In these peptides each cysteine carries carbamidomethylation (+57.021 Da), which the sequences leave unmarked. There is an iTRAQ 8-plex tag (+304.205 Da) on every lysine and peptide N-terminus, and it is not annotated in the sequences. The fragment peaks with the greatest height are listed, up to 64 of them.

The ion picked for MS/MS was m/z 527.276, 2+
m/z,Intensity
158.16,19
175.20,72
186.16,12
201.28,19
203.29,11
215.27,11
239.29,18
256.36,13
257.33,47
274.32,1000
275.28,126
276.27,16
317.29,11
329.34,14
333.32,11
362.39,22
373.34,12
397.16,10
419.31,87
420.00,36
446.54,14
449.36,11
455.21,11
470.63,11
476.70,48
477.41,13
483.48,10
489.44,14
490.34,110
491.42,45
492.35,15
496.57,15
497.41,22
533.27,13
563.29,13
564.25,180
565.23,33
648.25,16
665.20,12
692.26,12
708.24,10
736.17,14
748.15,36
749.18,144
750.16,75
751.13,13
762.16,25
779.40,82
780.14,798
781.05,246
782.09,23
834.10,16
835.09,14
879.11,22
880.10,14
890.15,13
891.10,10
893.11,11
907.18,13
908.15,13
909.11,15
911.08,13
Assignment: GSDTDVR (confidence 99%)
Mods: only the fixed ones; Share of listed intensity explained: 67%; Backbone bonds with an ion: 4 of 6; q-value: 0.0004; Stretches of unproven order: S2-D3, T4-D5
Assigned peaks: 175.20: y1, 257.33: y2-NH3, 274.32: y2, 362.39: b1, 490.34: y4, 491.42: y4 iso1, 564.25: b3, 565.23: b3 iso1, 780.14: b5, 781.05: b5 iso1

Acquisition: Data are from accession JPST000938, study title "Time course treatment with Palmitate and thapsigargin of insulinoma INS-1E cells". The specimen is from Rattus rattus. Recorded for this sample: material: INS-1E insulinoma cells; strain: INS-1E. The protein sample was treated with trypsin for digestion. Instrument = LTQ Orbitrap Velos; fragmentation = CID. Fragment m/z values are accurate only to about 0.5.